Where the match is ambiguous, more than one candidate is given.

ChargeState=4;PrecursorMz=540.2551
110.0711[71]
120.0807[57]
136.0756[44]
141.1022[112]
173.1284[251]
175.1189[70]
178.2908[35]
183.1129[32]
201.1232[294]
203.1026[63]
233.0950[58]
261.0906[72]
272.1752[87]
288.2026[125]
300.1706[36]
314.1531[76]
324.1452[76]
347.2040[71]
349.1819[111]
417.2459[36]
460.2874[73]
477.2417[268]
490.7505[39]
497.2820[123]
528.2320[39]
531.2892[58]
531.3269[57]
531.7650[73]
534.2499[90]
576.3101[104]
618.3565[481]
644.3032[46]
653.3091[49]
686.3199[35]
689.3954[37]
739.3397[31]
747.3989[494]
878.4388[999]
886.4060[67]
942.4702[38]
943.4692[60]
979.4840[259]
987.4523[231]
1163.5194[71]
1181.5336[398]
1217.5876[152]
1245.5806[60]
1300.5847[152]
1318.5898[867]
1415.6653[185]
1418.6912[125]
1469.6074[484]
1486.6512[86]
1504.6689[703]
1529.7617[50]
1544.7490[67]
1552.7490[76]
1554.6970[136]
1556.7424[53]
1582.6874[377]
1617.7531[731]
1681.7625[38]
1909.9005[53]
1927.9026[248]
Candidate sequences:
1. TEELNKEVASNSELVQSSR, carrying a potassium ion in place of a proton (+37.956 Da) at an undetermined site 0.40
Labelled peaks: y1 (175.12), a2 (203.10), y3 (349.18), y4 (477.24), y5 (576.31), y18+++ (686.32), y6 (689.40), b8 (943.47), b13 (1469.61), y14-NH3 (1554.70), b14 (1582.69), b15 (1681.76), y17-H2O (1909.90), y17 (1927.90)

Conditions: Species: Mus musculus. Protein cleavage by trypsin. Instrument = Orbitrap Fusion Lumos. Note that fragments of known charge are reported as if singly charged.